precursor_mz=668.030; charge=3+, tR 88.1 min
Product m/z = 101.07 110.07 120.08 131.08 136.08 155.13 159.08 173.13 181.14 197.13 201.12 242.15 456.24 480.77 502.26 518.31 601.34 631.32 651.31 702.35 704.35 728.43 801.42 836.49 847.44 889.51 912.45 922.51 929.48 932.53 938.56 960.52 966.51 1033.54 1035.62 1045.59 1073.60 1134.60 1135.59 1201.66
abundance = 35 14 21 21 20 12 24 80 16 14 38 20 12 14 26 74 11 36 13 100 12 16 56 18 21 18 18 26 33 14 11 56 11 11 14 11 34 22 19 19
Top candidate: ASGDSAR(+6)PVLLQVAESAYR(+6)
ID confidence: firm
Formula: C73[13C]12H140N26O29 | Organism: Homo sapiens | Observed mass: 2001.068 Da
Identified fragments:
mz,ion
702.35,y6+
801.42,y7+
960.52,b10+
631.32,y5+
101.07,imm Q
1073.60,b11+
929.48,y8+
922.51,y17++
502.26,y4+
159.08,b2+
847.44,b9+
131.08,a2+
242.15,internal LQ
136.08,imm Y
1201.66,b12+
912.45,y8-NH3+
836.49,y15++
181.14,y1+
197.13,internal PV
932.53,a10+
480.77,b10++
651.31,b7+
456.24,y8-H2O++
601.34,b12++

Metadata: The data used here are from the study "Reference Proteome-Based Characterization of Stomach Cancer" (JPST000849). Species of origin: Homo sapiens. Sample details: strain: SNU-1; material: cells; health: stomach cancer; fraction: fraction 7. The proteins were cleaved with trypsin. How were the spectra acquired? On Q Exactive, using HCD.